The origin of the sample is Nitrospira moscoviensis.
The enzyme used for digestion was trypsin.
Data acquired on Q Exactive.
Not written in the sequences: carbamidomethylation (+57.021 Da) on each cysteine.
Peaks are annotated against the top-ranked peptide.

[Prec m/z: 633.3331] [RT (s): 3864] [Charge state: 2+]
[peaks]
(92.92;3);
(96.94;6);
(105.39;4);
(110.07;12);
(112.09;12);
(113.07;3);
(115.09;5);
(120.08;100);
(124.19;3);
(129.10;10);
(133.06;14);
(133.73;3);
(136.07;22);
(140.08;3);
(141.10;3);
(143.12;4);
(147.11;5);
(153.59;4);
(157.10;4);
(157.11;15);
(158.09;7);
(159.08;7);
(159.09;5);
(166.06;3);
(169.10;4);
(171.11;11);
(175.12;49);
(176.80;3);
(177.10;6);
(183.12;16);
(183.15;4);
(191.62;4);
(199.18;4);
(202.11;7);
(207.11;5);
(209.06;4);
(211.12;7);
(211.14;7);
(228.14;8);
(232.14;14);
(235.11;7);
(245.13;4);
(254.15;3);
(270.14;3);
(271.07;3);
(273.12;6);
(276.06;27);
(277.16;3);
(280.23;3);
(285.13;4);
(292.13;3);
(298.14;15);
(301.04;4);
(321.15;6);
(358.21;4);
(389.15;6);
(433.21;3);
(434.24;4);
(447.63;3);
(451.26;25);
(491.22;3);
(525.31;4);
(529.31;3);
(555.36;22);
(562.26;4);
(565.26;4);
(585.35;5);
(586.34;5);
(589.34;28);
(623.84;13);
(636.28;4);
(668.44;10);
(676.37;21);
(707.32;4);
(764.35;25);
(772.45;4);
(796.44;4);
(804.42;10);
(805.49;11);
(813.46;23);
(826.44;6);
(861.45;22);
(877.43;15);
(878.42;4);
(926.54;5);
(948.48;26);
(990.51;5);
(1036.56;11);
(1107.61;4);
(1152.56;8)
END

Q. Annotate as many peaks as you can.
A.
mz,ion
175.12,y1
232.14,y2
589.34,y5
676.37,y6
861.45,y8
948.48,y9
1152.56,y11
171.11,b2
157.11,y1-H2O
158.09,y1-NH3
143.12,a2
273.12,internal-SGQ
292.13,internal-GFS
358.21,internal-PFL
112.09,imm. R-NH3
120.08,imm. F

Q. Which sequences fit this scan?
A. LGFSGQSPFLGR, 0.99
Further peaks fit a co-eluting peptide: RAPLFLDLYR, charge 2, m/z 632.36; its peaks: b2 228.14, y3 451.26, b5 585.35, b7 813.46, y6 826.44, b8 926.54, y9 1107.61